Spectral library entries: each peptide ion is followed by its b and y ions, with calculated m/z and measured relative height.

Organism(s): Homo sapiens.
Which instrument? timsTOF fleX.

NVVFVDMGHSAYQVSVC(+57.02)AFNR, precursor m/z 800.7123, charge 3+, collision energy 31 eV
1) 214.119,36 (b2)
2) 313.187,36 (b3)
3) 383.687,28 (y6(2+))
4) 436.230,39 (y3)
5) 460.255,34 (b4)
6) 476.737,19 (y8(2+))
7) 507.267,71 (y4)
8) 540.766,47 (y9(2+))
9) 559.324,41 (b5)
10) 579.274,42 (b11(2+))
11) 622.298,38 (y10(2+))
12) 660.806,49 (b12(2+))
13) 667.298,69 (y5)
14) 701.333,13 (y12(2+))
15) 724.835,91 (b13(2+))
16) 766.366,35 (y6)
17) 769.862,30 (y13(2+))
18) 774.369,43 (b14(2+))
19) 798.373,22 (y14(2+))
20) 805.391,52 (b7)
21) 817.885,42 (b15(2+))
22) 853.398,100 (y7)
23) 862.413,20 (b8)
24) 867.419,12 (b16(2+))
25) 921.406,30 (y16(2+))
26) 947.435,33 (b17(2+))
27) 952.467,47 (y8)
28) 970.941,92 (y17(2+))
29) 982.953,32 (b18(2+))
30) 999.472,30 (b9)
31) 1044.475,49 (y18(2+))
32) 1056.488,48 (b19(2+))
33) 1080.526,16 (y9)
34) 1094.009,74 (y19(2+))
35) 1157.541,36 (b11)
36) 1243.589,5 (y10)
37) 1320.604,21 (b12)
38) 1448.663,10 (b13)

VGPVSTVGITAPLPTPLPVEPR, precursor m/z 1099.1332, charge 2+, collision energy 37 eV
1) 597.336,100 (y5)
2) 810.472,54 (b9)
3) 911.520,63 (b10)
4) 982.557,82 (b11)
5) 1005.573,56 (y9)
6) 1192.694,32 (b13)
7) 1215.710,13 (y11)
8) 1286.747,51 (y12)
9) 1390.794,26 (b15)

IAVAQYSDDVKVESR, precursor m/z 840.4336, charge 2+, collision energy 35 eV
1) 284.197,91 (b3)
2) 391.194,70 (y3)
3) 483.293,100 (b5)
4) 490.262,64 (y4)
5) 646.356,54 (b6)
6) 717.425,54 (y6)
7) 832.452,79 (y7)
8) 947.479,37 (y8)
9) 963.442,37 (b9)
10) 1034.511,40 (y9)
11) 1062.510,8 (b10)
12) 1197.575,51 (y10)
13) 1325.633,10 (y11)
14) 1396.670,41 (y12)

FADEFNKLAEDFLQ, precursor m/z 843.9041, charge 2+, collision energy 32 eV
1) 260.160,15 (y2)
2) 407.229,81 (y3)
3) 463.182,66 (b4)
4) 522.256,85 (y4)
5) 651.298,93 (y5)
6) 835.420,58 (y7)
7) 963.515,100 (y8)
8) 965.473,74 (b8)
9) 1165.552,84 (b10)
10) 1280.579,59 (b11)
11) 1427.648,49 (b12)
12) 1540.732,88 (b13)

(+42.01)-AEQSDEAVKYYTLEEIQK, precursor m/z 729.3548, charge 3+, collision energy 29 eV
1) 243.098,18 (b2)
2) 275.171,27 (y2)
3) 323.674,25 (y5(2+))
4) 371.156,30 (b3)
5) 388.255,21 (y3)
6) 430.740,28 (y7(2+))
7) 458.188,50 (b4)
8) 500.733,52 (b9(2+))
9) 512.271,40 (y8(2+))
10) 517.298,22 (y4)
11) 573.215,20 (b5)
12) 582.264,22 (b10(2+))
13) 593.803,34 (y9(2+))
14) 646.341,59 (y5)
15) 657.851,34 (y10(2+))
16) 663.796,52 (b11(2+))
17) 702.258,19 (b6)
18) 707.385,61 (y11(2+))
19) 714.320,34 (b12(2+))
20) 742.903,60 (y12(2+))
21) 759.425,100 (y6)
22) 770.862,26 (b13(2+))
23) 773.295,15 (b7)
24) 807.425,30 (y13(2+))
25) 860.472,79 (y7)
26) 864.938,55 (y14(2+))
27) 872.363,40 (b8)
28) 908.454,93 (y15(2+))
29) 972.483,29 (y16(2+))
30) 1000.458,14 (b9)
31) 1020.476,25 (b17(2+))
32) 1023.536,22 (y8)
33) 1037.005,31 (y17(2+))
34) 1163.521,31 (b10)
35) 1186.599,9 (y9)
36) 1314.694,14 (y10)
37) 1326.585,14 (b11)
38) 1427.633,29 (b12)

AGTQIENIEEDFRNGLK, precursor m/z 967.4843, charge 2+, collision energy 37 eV
1) 317.218,9 (y3)
2) 471.256,70 (b5)
3) 600.299,100 (b6)
4) 714.342,43 (b7)
5) 734.431,54 (y6)
6) 827.426,40 (b8)
7) 849.458,51 (y7)
8) 1107.543,9 (y9)
9) 1334.670,31 (y11)

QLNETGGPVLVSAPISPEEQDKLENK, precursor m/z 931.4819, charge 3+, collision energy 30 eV
1) 586.283,10 (b5)
2) 763.888,94 (y13(2+))
3) 799.407,100 (y14(2+))
4) 842.923,70 (y15(2+))
5) 892.457,65 (y16(2+))
6) 896.447,68 (b9)
7) 948.999,53 (y17(2+))
8) 1047.060,50 (y19(2+))
9) 1104.081,65 (y21(2+))
10) 1154.605,38 (y22(2+))
11) 1219.126,66 (y23(2+))
12) 1266.645,53 (b24(2+))
13) 1276.148,65 (y24(2+))

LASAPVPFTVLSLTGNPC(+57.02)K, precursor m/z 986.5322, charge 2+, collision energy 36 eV
1) 518.239,46 (y4)
2) 575.261,71 (y5)
3) 789.392,69 (y7)
4) 1088.577,100 (y10)
5) 1433.746,52 (y13)

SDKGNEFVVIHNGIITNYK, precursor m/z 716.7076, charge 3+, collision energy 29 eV
1) 388.183,100 (b4)
2) 530.283,65 (y9(2+))
3) 545.282,95 (b10(2+))
4) 613.812,88 (b11(2+))
5) 631.268,46 (b6)
6) 638.351,59 (y5)
7) 670.833,81 (b12(2+))
8) 685.893,38 (y12(2+))
9) 699.344,77 (b13(2+))
10) 755.886,47 (b14(2+))
11) 759.427,42 (y13(2+))
12) 778.337,56 (b7)
13) 808.456,28 (y7)
14) 823.949,53 (y14(2+))
15) 877.405,68 (b8)
16) 919.973,63 (b17(2+))
17) 922.499,72 (y8)
18) 976.473,64 (b9)
19) 1059.558,66 (y9)
20) 1089.557,53 (b10)
21) 1172.642,31 (y10)